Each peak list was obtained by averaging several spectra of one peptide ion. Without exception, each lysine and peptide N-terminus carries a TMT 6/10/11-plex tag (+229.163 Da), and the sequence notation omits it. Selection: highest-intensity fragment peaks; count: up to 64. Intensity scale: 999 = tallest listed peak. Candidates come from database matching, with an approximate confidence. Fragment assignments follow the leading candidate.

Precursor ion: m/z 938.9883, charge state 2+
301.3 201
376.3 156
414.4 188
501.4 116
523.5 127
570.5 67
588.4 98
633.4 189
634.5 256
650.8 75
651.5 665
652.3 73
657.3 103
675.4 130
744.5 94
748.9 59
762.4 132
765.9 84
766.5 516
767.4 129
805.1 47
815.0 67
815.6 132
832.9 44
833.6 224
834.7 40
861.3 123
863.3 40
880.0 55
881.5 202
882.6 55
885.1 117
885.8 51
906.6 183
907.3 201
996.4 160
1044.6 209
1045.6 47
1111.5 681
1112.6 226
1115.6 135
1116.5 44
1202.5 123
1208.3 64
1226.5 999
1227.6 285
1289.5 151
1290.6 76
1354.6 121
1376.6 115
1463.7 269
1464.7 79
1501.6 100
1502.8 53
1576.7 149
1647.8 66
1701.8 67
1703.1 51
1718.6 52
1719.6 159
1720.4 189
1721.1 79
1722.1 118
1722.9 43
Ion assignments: b10 1226.5 | b9 1111.5 | y3 651.5 | y4 766.5 | b10 M+1 1227.6 | y11 1463.7 | y3-NH3 634.5 | b9 M+1 1112.6 | b7 833.6 | y6 1044.6 | y5 881.5 | b1 301.3 | y3-H2O 633.4 | b2 414.4 | b8 996.4 | y1 376.3 | y9 1289.5 | y12 1576.7 | y7 1115.6 | b7-H2O 815.6 | b6 762.4 | b5 675.4 | y4 M+1 767.4 | y2 523.5 | y8 1202.5 | b11 1354.6 | b3 501.4 | y10 1376.6 | b5-H2O 657.3 | b12 1501.6 | b4 588.4 | b6-H2O 744.5 | y11 M+1 1464.7 | y9 M+1 1290.6 | y3 M+1 652.3 | b4-H2O 570.5 | y5 M+1 882.6 | y6 M+1 1045.6 | y7 M+1 1116.5 | b7 M+1 834.7 | y5-H2O 863.3
First choice: AISSSSAYDDQFK (almost certain, 99%)
Modified residues: only the fixed ones; Formula: C77[13C]8H131N17[15N]2O28; Monoisotopic mass: 1875.9620 Da; Bonds covered: 12 of 12; Order not fixed by the main ion series: none

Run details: Material from Zea mays was analysed. How were the ions fragmented? By CID. Expect fragment mass errors of up to 0.5 m/z.